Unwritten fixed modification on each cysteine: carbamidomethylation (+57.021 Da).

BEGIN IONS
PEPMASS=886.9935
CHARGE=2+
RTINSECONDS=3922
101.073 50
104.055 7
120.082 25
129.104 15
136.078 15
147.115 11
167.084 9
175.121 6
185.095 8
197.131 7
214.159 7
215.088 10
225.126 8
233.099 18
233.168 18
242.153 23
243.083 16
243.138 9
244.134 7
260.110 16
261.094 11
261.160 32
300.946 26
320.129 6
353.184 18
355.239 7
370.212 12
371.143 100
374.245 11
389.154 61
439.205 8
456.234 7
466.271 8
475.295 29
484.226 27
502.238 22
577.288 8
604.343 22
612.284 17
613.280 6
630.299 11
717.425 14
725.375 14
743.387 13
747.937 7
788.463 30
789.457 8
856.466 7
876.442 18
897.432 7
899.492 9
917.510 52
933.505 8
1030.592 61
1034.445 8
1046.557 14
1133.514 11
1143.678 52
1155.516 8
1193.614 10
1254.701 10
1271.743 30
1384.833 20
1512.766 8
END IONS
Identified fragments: 101.073 = Imm-Q, 104.055 = Imm-M, 129.104 = y1-18, 147.115 = y1, 214.159 = int. QL-28, 225.126 = int. IE-18, 233.099 = a2, 242.153 = int. QL, 243.083 = b2-18, 243.138 = int. IE, 244.134 = y2-17, 260.110 = int. MQ, 261.094 = b2, 261.160 = y2, 355.239 = int. LQL, 370.212 = int. QLQ, 371.143 = b3-18, 374.245 = y3, 389.154 = b3, 475.295 = y4, 484.226 = b4-18, 502.238 = b4, 604.343 = y5, 612.284 = b5-18, 613.280 = b5-17, 630.299 = b5, 717.425 = y6, 725.375 = b6-18, 743.387 = b6, 747.937 = y13-18^2, 788.463 = y7, 856.466 = b7, 899.492 = y8-18, 917.510 = y8, 1030.592 = y9, 1143.678 = y10, 1254.701 = y11-17, 1271.743 = y11, 1384.833 = y12
Putative peptide: EMQLQLIEALETLNK
Confidence in the match: 0.99
Error: +18.9 ppm
Share of listed intensity explained: 76%
Bond coverage: 13 of 14
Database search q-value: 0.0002
Protein match: acetyl-CoA carboxytransferase (RAK27_06100, A0AAW9JSG3)
Residues the ladder does not order: E1-M2

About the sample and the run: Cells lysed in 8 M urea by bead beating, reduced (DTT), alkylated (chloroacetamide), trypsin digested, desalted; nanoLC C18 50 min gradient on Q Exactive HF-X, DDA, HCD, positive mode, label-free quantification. The sample: material: bacterial cells; medium: meat simulation medium; time: exponential growth phase. The protease used was trypsin. The instrument was Q Exactive HF-X, and the fragmentation method was HCD.